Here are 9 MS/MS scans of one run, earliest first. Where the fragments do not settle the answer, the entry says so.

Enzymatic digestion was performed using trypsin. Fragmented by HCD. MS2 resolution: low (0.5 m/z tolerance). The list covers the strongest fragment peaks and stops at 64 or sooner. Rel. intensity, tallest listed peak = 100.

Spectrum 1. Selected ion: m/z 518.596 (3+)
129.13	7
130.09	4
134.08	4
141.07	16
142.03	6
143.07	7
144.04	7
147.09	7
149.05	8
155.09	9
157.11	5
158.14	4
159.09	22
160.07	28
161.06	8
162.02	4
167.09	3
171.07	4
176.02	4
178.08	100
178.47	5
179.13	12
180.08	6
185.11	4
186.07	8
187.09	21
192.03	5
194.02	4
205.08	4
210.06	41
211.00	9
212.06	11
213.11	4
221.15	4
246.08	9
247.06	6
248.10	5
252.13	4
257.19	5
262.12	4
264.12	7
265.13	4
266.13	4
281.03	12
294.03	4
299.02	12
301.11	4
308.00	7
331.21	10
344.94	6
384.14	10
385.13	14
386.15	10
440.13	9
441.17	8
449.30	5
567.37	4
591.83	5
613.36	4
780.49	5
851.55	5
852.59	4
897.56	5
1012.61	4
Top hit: GENAAVN(deam)QRPANPSK 95%
Cleavages seen: 9 of 14 | Neutral mass: 1552.766 Da | Order not shown by the fragments: G1-E2, A5-V6, P10-N12, P13-S14
Labelled peaks:
129.13 y1-H2O
147.09 y1
159.09 a2
187.09 b2
301.11 b3
331.21 y3
384.14 b8-H2O++
385.13 y7++
449.30 y8++
591.83 y11++
613.36 y6
897.56 y8
1012.61 y9

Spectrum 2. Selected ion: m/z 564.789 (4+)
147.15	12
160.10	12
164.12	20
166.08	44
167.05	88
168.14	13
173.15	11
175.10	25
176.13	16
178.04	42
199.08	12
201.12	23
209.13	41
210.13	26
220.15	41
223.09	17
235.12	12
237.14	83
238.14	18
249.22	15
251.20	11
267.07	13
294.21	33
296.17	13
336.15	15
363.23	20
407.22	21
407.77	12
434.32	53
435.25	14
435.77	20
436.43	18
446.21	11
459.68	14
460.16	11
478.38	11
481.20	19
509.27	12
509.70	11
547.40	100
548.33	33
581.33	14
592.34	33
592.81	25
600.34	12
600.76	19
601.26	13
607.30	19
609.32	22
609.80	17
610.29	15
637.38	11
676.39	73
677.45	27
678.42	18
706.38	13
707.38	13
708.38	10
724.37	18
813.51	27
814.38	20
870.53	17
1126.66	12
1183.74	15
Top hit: VHVEDENHISLLH(cam)ELASTR 25%; else VHVE(cam)DENHISLLHELASTR 20%; else VHVED(cam)ENHISLLHELASTR 15%; else VHVEDENH(cam)ISLLHELASTR 10%
Neutral mass: 2255.127 Da
Labelled peaks (top candidate):
175.10 y1
209.13 a2
237.14 b2
336.15 b3
363.23 y3
434.32 y4
435.25 y4 iso1
435.77 y7++
547.40 y5
548.33 y5 iso1
592.34 y10++
637.38 b11++
676.39 y6
677.45 y6 iso1
870.53 y7
1183.74 y10

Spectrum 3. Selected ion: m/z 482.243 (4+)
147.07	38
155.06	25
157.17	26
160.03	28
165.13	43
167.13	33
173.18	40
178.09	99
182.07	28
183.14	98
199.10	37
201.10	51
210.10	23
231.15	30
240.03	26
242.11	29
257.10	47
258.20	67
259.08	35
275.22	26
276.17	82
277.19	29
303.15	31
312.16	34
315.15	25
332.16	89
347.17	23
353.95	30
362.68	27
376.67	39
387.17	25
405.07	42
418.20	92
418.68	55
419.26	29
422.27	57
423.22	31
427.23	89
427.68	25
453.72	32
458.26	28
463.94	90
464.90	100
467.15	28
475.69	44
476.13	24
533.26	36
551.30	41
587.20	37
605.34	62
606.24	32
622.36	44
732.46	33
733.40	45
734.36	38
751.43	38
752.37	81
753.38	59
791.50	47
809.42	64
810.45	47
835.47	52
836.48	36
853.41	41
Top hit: (cam)-HHGSEFTPLLQAEFQK 60%; else H(cam)HGSEFTPLLQAEFQK 5%; else HH(cam)GSEFTPLLQAEFQK 5%
Neutral mass: 1924.943 Da
Labelled peaks (top candidate):
147.07 y1
167.13 a1
275.22 y2
303.15 b5++
315.15 b2-NH3
332.16 b2
376.67 b6++
422.27 y3
427.23 b7++
458.26 b4-H2O
475.69 b8++
551.30 y4
622.36 y5
752.37 b6
853.41 b7

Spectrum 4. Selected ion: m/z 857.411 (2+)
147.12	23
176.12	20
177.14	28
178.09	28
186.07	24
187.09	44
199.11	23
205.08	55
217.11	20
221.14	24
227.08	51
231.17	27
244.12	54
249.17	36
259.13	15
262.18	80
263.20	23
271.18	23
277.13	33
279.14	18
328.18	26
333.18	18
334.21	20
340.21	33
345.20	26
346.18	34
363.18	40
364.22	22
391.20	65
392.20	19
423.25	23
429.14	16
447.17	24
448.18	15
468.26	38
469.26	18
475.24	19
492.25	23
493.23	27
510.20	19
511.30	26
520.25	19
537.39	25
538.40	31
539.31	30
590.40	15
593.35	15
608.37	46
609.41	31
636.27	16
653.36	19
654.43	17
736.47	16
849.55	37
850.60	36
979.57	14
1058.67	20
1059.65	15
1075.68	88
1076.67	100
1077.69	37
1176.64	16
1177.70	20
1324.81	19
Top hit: FGGEFTPELQANFQ(deam)K 98%
Cleavages seen: 11 of 14 | Neutral mass: 1712.807 Da | Order not shown by the fragments: F1-G2, P7-E8, F13-Q14
Labelled peaks:
147.12 y1
177.14 a2
187.09 b2-H2O
205.08 b2
244.12 b3-H2O
259.13 y2-NH3
262.18 b3
363.18 a4
391.20 b4
392.20 b4 iso1
423.25 y3
510.20 a5
520.25 b5-H2O
537.39 y4
538.40 y9++ or b5
590.40 y5-H2O
608.37 y5
736.47 y6
849.55 y7
1075.68 y9
1176.64 y10
1177.70 b11

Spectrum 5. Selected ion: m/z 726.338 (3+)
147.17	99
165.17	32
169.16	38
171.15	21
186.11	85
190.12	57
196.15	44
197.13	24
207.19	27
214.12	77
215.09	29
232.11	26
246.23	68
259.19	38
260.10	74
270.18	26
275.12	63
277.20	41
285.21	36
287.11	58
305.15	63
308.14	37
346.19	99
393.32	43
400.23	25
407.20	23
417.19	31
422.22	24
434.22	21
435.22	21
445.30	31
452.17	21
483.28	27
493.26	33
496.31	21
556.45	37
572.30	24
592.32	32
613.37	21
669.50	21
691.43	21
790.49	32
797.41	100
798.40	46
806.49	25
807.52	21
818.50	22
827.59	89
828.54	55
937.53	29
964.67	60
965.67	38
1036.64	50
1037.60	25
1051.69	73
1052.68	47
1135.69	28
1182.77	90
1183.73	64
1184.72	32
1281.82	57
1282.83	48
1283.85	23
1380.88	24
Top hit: (cam)-C(cam)SFC(cam)NAVVMSHGTLYFVK 75%
Neutral mass: 2175.992 Da
Labelled peaks:
147.17 y1
190.12 a1
246.23 y2
277.20 a2
305.15 b2
393.32 y3
434.22 b3-H2O
435.22 b3-NH3
452.17 b3
556.45 y4
669.50 y5
797.41 b6
798.40 b6 iso1
827.59 y7
828.54 y7 iso1
964.67 y8
965.67 y8 iso1
1051.69 y9
1052.68 y9 iso1
1182.77 y10
1183.73 y10 iso1
1281.82 y11
1282.83 y11 iso1
1380.88 y12

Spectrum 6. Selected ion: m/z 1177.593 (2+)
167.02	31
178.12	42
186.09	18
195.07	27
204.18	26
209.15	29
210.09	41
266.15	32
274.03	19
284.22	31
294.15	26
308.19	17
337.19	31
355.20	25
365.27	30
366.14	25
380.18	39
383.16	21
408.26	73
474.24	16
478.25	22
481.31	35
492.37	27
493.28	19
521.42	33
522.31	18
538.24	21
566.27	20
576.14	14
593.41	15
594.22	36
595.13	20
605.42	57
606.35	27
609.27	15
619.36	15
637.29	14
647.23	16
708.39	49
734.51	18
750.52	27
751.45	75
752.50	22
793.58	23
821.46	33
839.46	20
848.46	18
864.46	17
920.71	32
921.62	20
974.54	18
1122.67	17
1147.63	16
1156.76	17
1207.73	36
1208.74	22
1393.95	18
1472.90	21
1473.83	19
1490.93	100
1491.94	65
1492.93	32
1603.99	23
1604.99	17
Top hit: (carb)-AVGHLDDLPGTLSDLSDLHAHK 80%
Neutral mass: 2353.171 Da
Labelled peaks:
186.09 a2
284.22 y2
355.20 y3
408.26 b4
492.37 y4
521.42 b5
605.42 y5
606.35 y5 iso1
619.36 b6-NH3
751.45 b7
752.50 b7 iso1
793.58 y15-H2O++
864.46 b8
920.71 y8
921.62 y8 iso1
1122.67 y10
1393.95 y13
1472.90 y14-H2O
1490.93 y14
1491.94 y14 iso1
1603.99 y15
1604.99 y15 iso1

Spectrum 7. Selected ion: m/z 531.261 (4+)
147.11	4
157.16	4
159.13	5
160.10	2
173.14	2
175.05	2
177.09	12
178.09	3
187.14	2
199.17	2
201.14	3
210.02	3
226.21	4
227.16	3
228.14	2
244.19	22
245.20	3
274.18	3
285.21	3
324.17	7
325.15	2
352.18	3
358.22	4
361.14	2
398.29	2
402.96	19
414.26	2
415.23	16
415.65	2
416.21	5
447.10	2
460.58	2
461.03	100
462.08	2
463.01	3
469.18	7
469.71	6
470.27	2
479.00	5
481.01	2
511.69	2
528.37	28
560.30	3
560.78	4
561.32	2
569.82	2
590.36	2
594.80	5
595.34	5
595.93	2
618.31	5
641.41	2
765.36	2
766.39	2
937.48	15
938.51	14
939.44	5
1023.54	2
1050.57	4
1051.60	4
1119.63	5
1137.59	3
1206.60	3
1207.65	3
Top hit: (cam)-FFEHFGDLSSADAILGNPK 70%
Neutral mass: 2121.015 Da
Labelled peaks:
147.11 y1
226.21 y2-H2O
244.19 y2
324.17 a2
352.18 b2
358.22 y3
398.29 y4-NH3
402.96 b6-H2O++
414.26 y8++
415.23 y4
528.37 y5
618.31 b4
641.41 y6
765.36 b5
937.48 b7
1050.57 b8
1137.59 b9
1206.60 b10-H2O
1207.65 b10-H2O iso1

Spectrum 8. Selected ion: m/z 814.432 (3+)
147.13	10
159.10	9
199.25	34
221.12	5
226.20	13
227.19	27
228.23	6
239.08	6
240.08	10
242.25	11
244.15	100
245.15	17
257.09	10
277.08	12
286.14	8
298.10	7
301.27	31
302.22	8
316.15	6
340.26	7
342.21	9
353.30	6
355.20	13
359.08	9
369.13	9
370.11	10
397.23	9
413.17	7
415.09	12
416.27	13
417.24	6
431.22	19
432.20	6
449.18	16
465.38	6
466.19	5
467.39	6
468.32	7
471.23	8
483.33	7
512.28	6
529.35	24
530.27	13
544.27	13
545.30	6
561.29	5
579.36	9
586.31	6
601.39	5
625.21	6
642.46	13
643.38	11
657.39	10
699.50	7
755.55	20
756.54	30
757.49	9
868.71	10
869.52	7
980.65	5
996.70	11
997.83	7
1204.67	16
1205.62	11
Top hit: ILDEE(cam)VFEGDIQQLLIIGDPK 55%; else ILDE(cam)EVFEGDIQQLLIIGDPK 5%; else ILDEEVFE(cam)GDIQQLLIIGDPK 5%
Neutral mass: 2440.274 Da
Labelled peaks (top candidate):
147.13 y1
199.25 a2
226.20 y2-H2O
227.19 b2 or y2-NH3
244.15 y2
342.21 b3 or y3-NH3
416.27 y4
471.23 b4
512.28 y5-NH3
529.35 y5
642.46 y6
657.39 b5
755.55 y7
756.54 b6
757.49 b6 iso1
868.71 y8
869.52 y8 iso1
996.70 y9
997.83 y9 iso1
1204.67 b10
1205.62 b10 iso1

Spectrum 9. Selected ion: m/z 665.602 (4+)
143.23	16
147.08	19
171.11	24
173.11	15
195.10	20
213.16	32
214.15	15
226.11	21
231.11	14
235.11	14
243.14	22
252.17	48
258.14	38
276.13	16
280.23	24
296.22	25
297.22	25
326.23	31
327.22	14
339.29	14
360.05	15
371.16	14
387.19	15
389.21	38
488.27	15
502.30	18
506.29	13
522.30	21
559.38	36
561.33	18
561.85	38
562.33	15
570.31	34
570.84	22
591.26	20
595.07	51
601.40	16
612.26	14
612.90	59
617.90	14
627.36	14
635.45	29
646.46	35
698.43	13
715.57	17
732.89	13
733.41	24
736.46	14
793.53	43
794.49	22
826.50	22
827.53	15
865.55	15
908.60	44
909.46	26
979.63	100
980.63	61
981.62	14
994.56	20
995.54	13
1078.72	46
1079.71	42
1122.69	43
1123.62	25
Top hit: (cam)-QKPQITEEQLETVVADFSGLLEK 40%; else QK(cam)PQITEEQLETVVADFSGLLEK 30%
Neutral mass: 2658.379 Da
Labelled peaks (top candidate):
147.08 y1
276.13 y2
280.23 y5++
296.22 b2-H2O
389.21 y3
502.30 y4
506.29 b8++
522.30 b4-NH3
559.38 y5
570.31 b9++
635.45 b5-NH3
646.46 y6
736.46 b6-NH3
793.53 y7
794.49 y7 iso1
865.55 b7-NH3
908.60 y8
909.46 y8 iso1
979.63 y9
980.63 y9 iso1
994.56 b8-NH3
995.54 b8-NH3 iso1
1078.72 y10